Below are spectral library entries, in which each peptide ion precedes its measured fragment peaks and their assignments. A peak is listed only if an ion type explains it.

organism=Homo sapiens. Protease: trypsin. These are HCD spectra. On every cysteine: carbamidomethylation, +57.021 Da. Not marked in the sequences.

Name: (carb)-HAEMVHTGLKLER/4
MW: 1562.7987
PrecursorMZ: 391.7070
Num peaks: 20
153.08 21 a1
175.12 51 y1
181.07 13 b1
209.13 7 y3++
239.11 9 int(HT)
252.11 7 b2
287.13 7 y2-NH3
304.16 56 y2
318.52 9 y8+++
353.16 12 a3
358.23 10 y6++
381.15 10 b3
408.75 22 y7++
417.24 100 y3
468.27 19 y8-H2O++
477.28 14 y8++
512.19 8 b4
545.34 23 y4
715.45 21 y6
816.49 26 y7
Estimated confidence: 99%

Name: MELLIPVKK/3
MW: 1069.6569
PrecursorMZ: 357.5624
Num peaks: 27
129.10 38 y1-H2O
130.09 3 y1-NH3
147.11 9 y1
169.13 12 int(PV-CO)
197.13 15 int(PV)
215.14 14 int(EL-CO)
227.66 2 y4-NH3++
228.17 7 int(VK)
233.10 20 a2
236.17 23 y4++
243.14 11 int(EL)
257.20 9 y2-H2O
258.18 2 y2-NH3
261.09 54 b2
275.21 35 y2
310.21 4 int(IPV)
325.23 14 int(PVK)
374.18 65 b3
374.28 11 y3
405.80 2 y7++
438.31 2 int(IPVK)
453.32 4 y4-H2O
459.27 8 a4
471.33 100 y4
487.26 10 b4
584.42 16 y5
697.50 9 y6
Estimated confidence: 99%

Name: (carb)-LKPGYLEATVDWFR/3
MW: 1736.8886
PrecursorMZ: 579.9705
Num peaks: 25
120.08 16 F immonium
129.10 100 a1
136.08 18 Y immonium
155.08 19 int(PG)
159.09 14 W immonium
175.12 28 y1
302.11 11 int(DW)
305.16 15 y2-NH3
318.14 44 int(PGY)
322.19 11 y2
431.23 14 int(PGYL)
508.27 63 y3
560.27 30 int(PGYLE)
602.33 25 b5
623.29 97 y4
715.42 10 b6
722.36 39 y5
823.41 52 y6
844.45 11 b7
876.44 17 y7-H2O
894.45 39 y7
1005.48 23 y8-H2O
1023.49 15 y8
1118.56 13 y9-H2O
1338.64 11 y11-H2O
Estimated confidence: 99%